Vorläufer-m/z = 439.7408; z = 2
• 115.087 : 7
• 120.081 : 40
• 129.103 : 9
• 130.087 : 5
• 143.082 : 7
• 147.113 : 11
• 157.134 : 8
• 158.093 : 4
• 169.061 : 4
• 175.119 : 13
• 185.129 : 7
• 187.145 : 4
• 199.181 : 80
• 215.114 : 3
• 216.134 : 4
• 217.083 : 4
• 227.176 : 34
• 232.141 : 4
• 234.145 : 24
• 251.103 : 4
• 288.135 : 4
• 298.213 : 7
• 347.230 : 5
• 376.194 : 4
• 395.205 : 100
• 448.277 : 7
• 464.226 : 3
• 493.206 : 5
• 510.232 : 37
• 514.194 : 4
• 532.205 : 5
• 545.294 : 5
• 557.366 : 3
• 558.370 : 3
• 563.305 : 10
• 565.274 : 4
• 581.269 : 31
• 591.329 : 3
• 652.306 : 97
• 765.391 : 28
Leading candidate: ILAAN[+0.9840]YGR (0.95); alternatively IIAAN[+0.9840]YGR (0.05)
I/L variants: identical fragment masses.
PTMs: deamidation on N5 | Calculated mass: 877.4658 Da | Explained intensity: 74% | Measured neutral mass: 877.467 Da | Order taken from the database: none
Peaks accounted for (first sequence): internal-AA-CO (115.087), internal-AA (143.082), internal-LA-CO (157.134), y1-NH3 (158.093), y1 (175.119), internal-LA (185.129), a2 (199.181), y2-NH3 (215.114), b2 (227.176), y2 (232.141), b3 (298.213), y3 (395.205), y4-NH3 (493.206), y4 (510.232), y5 (581.269), y6 (652.306), y7 (765.391)

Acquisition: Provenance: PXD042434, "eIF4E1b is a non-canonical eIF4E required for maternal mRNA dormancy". Species: Danio rerio. Anti-GFP agarose immunoprecipitation from oocyte or embryo lysates, on-bead tryptic digestion; nanoLC (PepMap C18, 120 min gradient) on Orbitrap Exploris 480 or Orbitrap Eclipse with FAIMS, data-dependent acquisition. Cleaved with trypsin. Fragmented using HCD.